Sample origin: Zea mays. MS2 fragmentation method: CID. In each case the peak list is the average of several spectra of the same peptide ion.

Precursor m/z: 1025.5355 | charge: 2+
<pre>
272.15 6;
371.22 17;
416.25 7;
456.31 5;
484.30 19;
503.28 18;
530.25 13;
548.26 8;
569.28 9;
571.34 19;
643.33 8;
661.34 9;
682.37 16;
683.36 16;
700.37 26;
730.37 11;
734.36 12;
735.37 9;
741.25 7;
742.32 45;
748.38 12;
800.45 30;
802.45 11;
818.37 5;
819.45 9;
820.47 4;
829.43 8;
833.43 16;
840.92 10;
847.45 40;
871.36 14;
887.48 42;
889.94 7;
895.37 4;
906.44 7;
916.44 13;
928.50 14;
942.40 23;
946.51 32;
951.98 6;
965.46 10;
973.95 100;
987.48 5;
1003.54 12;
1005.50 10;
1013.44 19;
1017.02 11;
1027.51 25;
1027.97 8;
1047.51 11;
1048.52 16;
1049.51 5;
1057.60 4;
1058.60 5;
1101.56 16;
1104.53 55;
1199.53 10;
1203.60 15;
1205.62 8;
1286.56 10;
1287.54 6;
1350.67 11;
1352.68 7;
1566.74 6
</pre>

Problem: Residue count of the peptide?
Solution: Its length is 20 residues.

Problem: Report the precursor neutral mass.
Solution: Using (m/z − 1.00728) × 2, the mass is 2049.056 Da.

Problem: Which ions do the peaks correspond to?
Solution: 416.25 = y4; 503.28 = y5 +S; 800.45 = y8 +PSL; 887.48 = y9 +S; 1047.51 = y10 +C(+57.02); 1104.53 = y11 +G; 1203.60 = y12 +V; 1350.67 = y13 +F; 1566.74 = y15 +SE; 889.94 = y17^2 +VL; 272.15 = b3 +SAI; 371.22 = b4 +V; 484.30 = b5 +L; 571.34 = b6 +S; 700.37 = b7 +E; 847.45 = b8 +F; 946.51 = b9 +V; 1003.54 = b10 +G; 682.37 = b7-18; 829.43 = b8-18; 928.50 = b9-18; 456.31 = a5; 819.45 = a8; 1017.02 = precursor-17^2

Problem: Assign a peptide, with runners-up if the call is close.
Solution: SAIVLSEFVGC(+57.02)SPSLSGAIR (99%)